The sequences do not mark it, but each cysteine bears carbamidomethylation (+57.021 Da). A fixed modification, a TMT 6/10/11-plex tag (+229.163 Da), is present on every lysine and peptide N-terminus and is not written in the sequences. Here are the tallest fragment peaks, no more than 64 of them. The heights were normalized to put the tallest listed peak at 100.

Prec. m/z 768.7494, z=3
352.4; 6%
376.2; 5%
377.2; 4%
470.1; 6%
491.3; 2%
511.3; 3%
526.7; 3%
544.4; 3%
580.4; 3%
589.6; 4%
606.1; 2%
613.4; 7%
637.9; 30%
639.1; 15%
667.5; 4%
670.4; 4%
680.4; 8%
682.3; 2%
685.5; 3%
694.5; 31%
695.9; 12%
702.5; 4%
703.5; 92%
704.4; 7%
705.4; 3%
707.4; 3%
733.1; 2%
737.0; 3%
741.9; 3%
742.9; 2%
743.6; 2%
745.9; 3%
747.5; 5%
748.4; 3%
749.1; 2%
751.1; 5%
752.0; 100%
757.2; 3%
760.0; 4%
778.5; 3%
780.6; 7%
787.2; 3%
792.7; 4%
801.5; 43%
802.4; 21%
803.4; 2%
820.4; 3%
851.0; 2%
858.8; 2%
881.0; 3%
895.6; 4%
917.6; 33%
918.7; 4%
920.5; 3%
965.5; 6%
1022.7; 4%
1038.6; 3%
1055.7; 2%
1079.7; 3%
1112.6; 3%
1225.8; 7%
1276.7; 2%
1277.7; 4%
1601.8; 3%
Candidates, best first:
1) PGAIVIDCGINYVPDDK	0.99
PTMs: only the fixed ones
Monoisotopic mass: 2303.2237 Da
Precursor error: +1.2 ppm
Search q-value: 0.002
Species: Homo sapiens
Stretches of unproven order: P1-V5, P14-D15
Explained peaks: 352.4 is y4++; 376.2 is y1; 491.3 is y2; 613.4 is b10++; 667.5 is b5; 670.4 is b11++; 685.5 is y4-H2O; 703.5 is y4; 704.4 is y4 13C; 752.0 is b12++; 780.6 is b6; 801.5 is b13++; 895.6 is b7; 965.5 is y6; 1055.7 is b8; 1079.7 is y7; 1112.6 is b9; 1225.8 is b10

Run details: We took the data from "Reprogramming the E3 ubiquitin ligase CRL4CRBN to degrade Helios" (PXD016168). Derived from Homo sapiens. Sample conditions: run type: fraction series; strain: Jurkat; material: cells; health: T-cell acute lymphoblastic leukemia cell line; time: 4 hours; tmt channels: vehicle (DMSO) x3, ALV1 1 µM, ALV2 1 µM; fraction: 22. The protease used was trypsin. Acquisition details: instrument Orbitrap Fusion Lumos, fragmentation CID. The fragment scans are low resolution (about ±0.5 m/z).